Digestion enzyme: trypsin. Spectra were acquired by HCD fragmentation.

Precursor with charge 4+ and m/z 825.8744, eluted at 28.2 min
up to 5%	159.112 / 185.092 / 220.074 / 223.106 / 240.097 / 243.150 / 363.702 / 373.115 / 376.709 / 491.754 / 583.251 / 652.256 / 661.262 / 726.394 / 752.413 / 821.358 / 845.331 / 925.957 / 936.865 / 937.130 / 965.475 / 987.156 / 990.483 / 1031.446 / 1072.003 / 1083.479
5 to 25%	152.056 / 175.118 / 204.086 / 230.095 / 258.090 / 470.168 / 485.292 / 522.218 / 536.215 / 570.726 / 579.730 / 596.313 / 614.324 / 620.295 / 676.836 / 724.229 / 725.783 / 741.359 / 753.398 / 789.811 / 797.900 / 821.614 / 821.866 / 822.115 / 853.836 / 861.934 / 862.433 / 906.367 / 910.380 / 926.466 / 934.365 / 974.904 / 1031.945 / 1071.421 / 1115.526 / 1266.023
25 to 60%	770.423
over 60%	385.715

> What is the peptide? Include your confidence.
C[+57.0215]SC[+57.0215]C[+57.0215]RPLHSYEQQLELPC[+57.0215]PDPSTPGRR 99%

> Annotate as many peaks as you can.
385.72 = y7^2, 770.42 = y7, 822.12 = precursor-NH3^4 2nd isotope, 821.87 = precursor-NH3^4 isotope, 821.61 = precursor-NH3^4, 258.09 = internal PC[+57.0215], 470.17 = internal PC[+57.0215]PD, 175.12 = y1, 620.30 = y11^2, 536.22 = b8^2, 853.84 = b13^2, 725.78 = b11^2, 1266.02 = b20^2, 934.37 = b7, 753.40 = y7-NH3, 1071.42 = b8, 974.90 = b15^2, 596.31 = internal PSTPGR, 676.84 = y12^2, 1031.95 = b16^2 isotope, 579.73 = b9^2, 789.81 = b12^2, 741.36 = y13^2, 230.10 = internal PC[+57.0215]-CO, 862.43 = y15^2 isotope, 906.37 = a7, 797.90 = y14^2, 910.38 = b14^2, 1115.53 = y19^2, 570.73 = b9-H2O^2, 485.29 = y4, 724.23 = b5, 861.93 = y15^2, 926.47 = y16^2 isotope, 1031.45 = b16^2, 990.48 = y17^2, 965.48 = y9-NH3, 661.26 = b10^2, 243.15 = y4^2, 491.75 = y9^2, 376.71 = y7-H2O^2, 373.12 = internal C[+57.0215]PD, 652.26 = b10-H2O^2, 1072.00 = y18^2, 220.07 = a2, 925.96 = y16^2, 752.41 = y7-H2O, 185.09 = internal PS, 845.33 = b13-NH3^2

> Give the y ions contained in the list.
y1, y4, y7, y9, y11, y12, y13, y14, y15, y16, y17, y18 and y19.

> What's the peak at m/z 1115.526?
Identity of m/z 1115.526: y19^2 - the last 19 residues (SYEQQLELPCPDPSTPGRR), charge 2+.

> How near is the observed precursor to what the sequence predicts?
From the calculated m/z, 825.8746, an error of -0.2 ppm follows.